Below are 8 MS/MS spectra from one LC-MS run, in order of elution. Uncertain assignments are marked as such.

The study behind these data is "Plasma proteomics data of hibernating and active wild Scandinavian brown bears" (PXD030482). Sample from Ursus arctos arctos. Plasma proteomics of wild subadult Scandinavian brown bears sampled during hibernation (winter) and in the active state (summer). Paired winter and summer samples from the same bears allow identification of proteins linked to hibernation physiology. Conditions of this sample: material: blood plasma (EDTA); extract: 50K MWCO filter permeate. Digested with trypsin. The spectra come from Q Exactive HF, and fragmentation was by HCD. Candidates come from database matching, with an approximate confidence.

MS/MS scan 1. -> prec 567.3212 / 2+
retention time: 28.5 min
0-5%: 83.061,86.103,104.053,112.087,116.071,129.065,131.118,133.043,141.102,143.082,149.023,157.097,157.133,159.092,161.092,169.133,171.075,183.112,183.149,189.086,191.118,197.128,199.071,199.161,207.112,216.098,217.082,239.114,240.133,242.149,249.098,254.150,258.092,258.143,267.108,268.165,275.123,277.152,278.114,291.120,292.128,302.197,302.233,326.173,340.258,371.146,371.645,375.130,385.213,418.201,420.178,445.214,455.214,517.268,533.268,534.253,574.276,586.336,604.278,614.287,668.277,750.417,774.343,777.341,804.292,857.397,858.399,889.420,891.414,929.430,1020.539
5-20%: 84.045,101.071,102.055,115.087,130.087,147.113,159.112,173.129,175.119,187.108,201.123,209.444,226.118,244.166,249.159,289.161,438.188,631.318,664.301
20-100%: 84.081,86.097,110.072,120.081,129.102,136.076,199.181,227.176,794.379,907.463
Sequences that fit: {"LLIYNVENR": 0.75, "none of these": 0.25}
Peaks accounted for:
immonium L/I: 86.097
y6: 794.379
a2: 199.181
y7: 907.463
immonium Y: 136.076
b2: 227.176
y1: 175.119
y5: 631.318
immonium E-H2O: 84.045
IY-CO internal: 249.159
y2: 289.161
immonium E: 102.055
y4: 517.268
y6-NH3: 777.341
y8: 1020.539
y3: 418.201
y5-NH3: 614.287
IY internal: 277.152
b3: 340.258
YN internal: 278.114
immonium R-NH3: 112.087

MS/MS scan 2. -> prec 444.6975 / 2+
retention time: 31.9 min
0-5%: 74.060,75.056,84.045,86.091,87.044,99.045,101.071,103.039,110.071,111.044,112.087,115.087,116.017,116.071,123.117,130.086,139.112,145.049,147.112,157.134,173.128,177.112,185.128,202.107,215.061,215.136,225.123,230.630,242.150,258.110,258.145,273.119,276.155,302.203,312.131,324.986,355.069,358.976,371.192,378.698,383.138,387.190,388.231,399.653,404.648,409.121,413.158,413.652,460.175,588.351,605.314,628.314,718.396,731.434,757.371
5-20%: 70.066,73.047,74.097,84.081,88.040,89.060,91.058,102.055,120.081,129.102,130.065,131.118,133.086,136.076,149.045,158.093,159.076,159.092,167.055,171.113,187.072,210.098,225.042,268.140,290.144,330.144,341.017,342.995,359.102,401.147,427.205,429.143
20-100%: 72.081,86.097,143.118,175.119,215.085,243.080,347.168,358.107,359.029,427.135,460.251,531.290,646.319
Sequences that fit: {"C[Pyro-carbamidomethyl]VDALGDR": 0.75, "none of these": 0.25}
Peaks accounted for:
y3: 347.168
a2: 215.085
immonium L/I: 86.097
y4: 460.251
b3: 358.107
y1: 175.119
b2: 243.080
y6: 646.319
immonium V: 72.081
y5: 531.290
LG-CO internal: 143.118
b4: 429.143
DA-CO internal: 159.076
a4: 401.147
immonium D: 88.040
DA internal: 187.072
y1-NH3: 158.093
LG internal: 171.113
y2: 290.144
y3-NH3: 330.144
AL-CO internal: 157.134
ALG internal: 242.150
y2-NH3: 273.119
AL internal: 185.128
immonium R-NH3: 112.087
y4^2: 230.630
a1: 116.017

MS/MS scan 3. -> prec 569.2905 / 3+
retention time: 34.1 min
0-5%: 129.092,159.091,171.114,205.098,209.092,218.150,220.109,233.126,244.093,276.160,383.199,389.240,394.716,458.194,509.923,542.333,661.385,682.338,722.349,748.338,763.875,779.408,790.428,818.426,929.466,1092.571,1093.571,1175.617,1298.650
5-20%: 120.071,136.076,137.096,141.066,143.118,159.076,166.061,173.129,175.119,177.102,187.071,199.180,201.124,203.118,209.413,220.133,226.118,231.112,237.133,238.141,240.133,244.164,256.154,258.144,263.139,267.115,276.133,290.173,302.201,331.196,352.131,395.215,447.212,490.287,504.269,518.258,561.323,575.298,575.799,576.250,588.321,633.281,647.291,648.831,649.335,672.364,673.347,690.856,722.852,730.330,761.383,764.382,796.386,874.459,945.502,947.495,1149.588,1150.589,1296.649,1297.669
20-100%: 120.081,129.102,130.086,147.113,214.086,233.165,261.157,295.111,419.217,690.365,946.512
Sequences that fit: {"IFM[Oxidation]FGFALKDEQNK isolated at M+2": 0.99}
Peaks accounted for:
immonium F: 120.081
y1-H2O: 129.102
y1-NH3: 130.086
y1: 147.113
a2: 233.165
y8 isotope: 946.512
b2: 261.157
y5: 633.281
y6: 761.383
y11^2 isotope: 649.335
y10 isotope: 1150.589
b12^2 isotope: 722.852
y8: 945.502
y7: 874.459
y4: 518.258
y11^2: 648.831
y10: 1149.588
y10^2 isotope: 575.799
M[Oxidation]FG internal: 352.131
GFA internal: 276.133
y10^2: 575.298
y11: 1296.649
y9 isotope: 1093.571
y9: 1092.571
b12^2: 722.349

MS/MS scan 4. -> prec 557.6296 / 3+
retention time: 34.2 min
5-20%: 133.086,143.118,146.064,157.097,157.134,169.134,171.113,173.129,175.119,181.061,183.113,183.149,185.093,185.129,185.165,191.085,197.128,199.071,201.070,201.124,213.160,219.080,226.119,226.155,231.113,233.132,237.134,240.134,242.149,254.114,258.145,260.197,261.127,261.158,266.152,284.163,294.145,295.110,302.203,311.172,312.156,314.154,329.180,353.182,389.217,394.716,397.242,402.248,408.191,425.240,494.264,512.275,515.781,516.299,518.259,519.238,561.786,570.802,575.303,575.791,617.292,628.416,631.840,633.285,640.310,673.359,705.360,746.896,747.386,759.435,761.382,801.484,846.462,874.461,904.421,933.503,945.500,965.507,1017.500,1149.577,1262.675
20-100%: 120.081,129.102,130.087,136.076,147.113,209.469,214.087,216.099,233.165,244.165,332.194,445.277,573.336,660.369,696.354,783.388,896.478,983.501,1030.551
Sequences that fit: {"IFM[Oxidation]LGFALKDEQNK isolated at M+1": 0.90}
Peaks accounted for:
immonium F: 120.081
y1-H2O: 129.102
y1: 147.113
a2: 233.165
y1-NH3: 130.087
FAL internal: 332.194
b12-H2O^2: 696.354
y11^2: 631.840
y7: 874.461
y6: 761.382
b2: 261.158
y5: 633.285
y10: 1149.577
y8: 945.500
y10^2: 575.303
y11: 1262.675
b12^2: 705.360
y3: 389.217
y4: 518.259
b3: 408.191

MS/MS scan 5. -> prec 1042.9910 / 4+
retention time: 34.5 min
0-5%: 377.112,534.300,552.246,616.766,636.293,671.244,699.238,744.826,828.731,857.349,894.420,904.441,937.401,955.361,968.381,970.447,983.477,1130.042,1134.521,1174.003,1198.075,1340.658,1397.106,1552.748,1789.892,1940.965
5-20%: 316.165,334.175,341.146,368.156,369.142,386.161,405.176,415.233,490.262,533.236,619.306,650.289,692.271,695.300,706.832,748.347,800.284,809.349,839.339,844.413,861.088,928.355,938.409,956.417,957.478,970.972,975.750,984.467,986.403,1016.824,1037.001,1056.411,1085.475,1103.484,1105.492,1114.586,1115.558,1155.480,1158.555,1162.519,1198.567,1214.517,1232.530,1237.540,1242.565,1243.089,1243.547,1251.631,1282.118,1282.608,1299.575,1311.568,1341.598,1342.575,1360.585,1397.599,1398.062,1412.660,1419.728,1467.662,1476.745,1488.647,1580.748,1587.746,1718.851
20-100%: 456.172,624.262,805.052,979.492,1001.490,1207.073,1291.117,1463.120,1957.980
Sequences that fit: {"FVSVTC[Carbamidomethyl]DFFEQQVPAPGGEDPAANQGPAHLPGVEESQQK isolated at M+1": 0.99}
Peaks accounted for:
y26^2: 1291.117
y9: 1001.490
y24^2: 1207.073
y19^2: 979.492
PGGED internal: 456.172
y24^3: 805.052
y19: 1957.980
y10: 1114.586
b8: 956.417
y26-NH3^2: 1282.608
b8-H2O: 938.409
y14: 1476.745
b3-H2O: 316.165
b9-H2O: 1085.475
y24-NH3^2: 1198.567
b7: 809.349
b4-H2O: 415.233
y4: 490.262
b9: 1103.484
b10: 1232.530
b12: 1488.647
y11: 1251.631
y6: 748.347
y23^2: 1158.555
PGGE internal: 341.146
y19-NH3^2: 970.972
y13: 1419.728
b3: 334.175
FEQ internal: 405.176
y26^3: 861.088
y5: 619.306
b11: 1360.585
b10-H2O: 1214.517
y20^2: 1037.001
y16: 1718.851
y26-H2O^2: 1282.118
FEQQ internal: 533.236
b11-H2O: 1342.575
y9-NH3: 984.467
y8: 904.441
y22^2: 1130.042
y24-H2O^2: 1198.075
b5: 534.300
y25^3: 828.731
TC[Carbamidomethyl]D internal: 377.112
y9-H2O: 983.477
y19-NH3: 1940.965
y27^2: 1340.658
y17: 1789.892
FFEQ internal: 552.246

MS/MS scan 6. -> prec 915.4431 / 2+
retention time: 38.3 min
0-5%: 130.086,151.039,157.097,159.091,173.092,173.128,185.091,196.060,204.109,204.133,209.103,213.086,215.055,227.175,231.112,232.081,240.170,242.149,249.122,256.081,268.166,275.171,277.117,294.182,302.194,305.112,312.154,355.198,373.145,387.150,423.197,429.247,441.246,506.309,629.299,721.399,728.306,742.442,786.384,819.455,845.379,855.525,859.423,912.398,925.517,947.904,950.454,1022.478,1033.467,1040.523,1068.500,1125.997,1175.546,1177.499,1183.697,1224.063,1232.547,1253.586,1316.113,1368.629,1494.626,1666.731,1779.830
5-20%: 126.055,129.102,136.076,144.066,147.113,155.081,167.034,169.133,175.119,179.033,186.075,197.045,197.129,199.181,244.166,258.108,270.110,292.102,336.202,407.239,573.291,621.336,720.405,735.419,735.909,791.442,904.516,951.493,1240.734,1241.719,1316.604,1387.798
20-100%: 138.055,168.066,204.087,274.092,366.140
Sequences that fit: not identified

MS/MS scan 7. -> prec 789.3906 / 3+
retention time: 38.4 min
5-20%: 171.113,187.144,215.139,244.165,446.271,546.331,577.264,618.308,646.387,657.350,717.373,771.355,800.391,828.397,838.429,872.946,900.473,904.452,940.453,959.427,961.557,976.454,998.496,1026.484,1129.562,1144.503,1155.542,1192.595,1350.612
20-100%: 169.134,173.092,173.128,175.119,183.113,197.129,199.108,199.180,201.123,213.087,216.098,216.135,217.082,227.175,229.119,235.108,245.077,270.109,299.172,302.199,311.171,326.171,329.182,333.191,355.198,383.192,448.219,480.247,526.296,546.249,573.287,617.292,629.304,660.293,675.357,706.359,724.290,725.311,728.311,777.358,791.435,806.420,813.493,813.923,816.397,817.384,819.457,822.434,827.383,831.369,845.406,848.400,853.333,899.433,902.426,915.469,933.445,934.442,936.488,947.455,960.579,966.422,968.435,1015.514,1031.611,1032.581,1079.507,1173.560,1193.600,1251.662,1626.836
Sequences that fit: {"ISQLTNMGPTELLIEM[Oxidation]EDWK isolated at M+2": 0.99}
Peaks accounted for:
y6: 853.333
y7: 966.422
b2: 201.123
y2: 333.191
y15-H2O^2: 902.426
a2: 173.128
y8: 1079.507
b3: 329.182
y8-CH4SO: 1015.514
y3-NH3^2: 216.098
y5: 724.290
b2-H2O: 183.113
y5-CH4SO: 660.293
b3-H2O: 311.171
b8: 845.406
y3: 448.219
b5-NH3: 526.296
y9 isotope: 1193.600
b11-NH3: 1155.542
y4: 577.264
y9: 1192.595
b8-NH3: 828.397
b6: 657.350
b10-NH3: 1026.484

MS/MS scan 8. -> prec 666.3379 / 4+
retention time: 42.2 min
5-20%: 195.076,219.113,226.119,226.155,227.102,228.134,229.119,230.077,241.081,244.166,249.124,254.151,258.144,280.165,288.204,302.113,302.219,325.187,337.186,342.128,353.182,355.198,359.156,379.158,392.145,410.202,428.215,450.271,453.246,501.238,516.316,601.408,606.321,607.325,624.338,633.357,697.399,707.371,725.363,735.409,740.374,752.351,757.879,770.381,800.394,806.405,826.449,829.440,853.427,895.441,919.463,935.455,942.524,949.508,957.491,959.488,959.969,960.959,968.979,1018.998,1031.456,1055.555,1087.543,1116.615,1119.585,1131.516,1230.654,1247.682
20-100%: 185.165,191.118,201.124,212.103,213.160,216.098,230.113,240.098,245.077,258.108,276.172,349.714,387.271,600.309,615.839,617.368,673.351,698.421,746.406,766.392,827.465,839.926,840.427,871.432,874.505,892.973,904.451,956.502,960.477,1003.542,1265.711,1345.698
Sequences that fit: {"EQIGPVTQEFWDNLEKETEVLR isolated at M+2": 0.99}
Peaks accounted for:
y8: 1003.542
y12^2: 766.392
y13^2 isotope: 840.427
y7: 874.505
y6: 746.406
b2-H2O: 240.098
y5: 617.368
y14^2: 904.451
y11^2: 673.351
y15-NH3^2 isotope: 960.477
y13^2: 839.926
y11: 1345.698
y10^2: 615.839
b2: 258.108
a2: 230.113
y3: 387.271
y14-H2O^2: 895.441
b4-H2O: 410.202
b6: 624.338
y10: 1230.654
b3-H2O: 353.182
y12-NH3^2: 757.879
GPVT internal: 355.198
y15-NH3^2: 959.969
b4: 428.215
y9: 1116.615
b2-NH3: 241.081
TQE internal: 359.156
y2: 288.204
y16^2: 1018.998
y4: 516.316
GPV internal: 254.151
y10-NH3^2: 607.325
b6-H2O: 606.321
b7-H2O: 707.371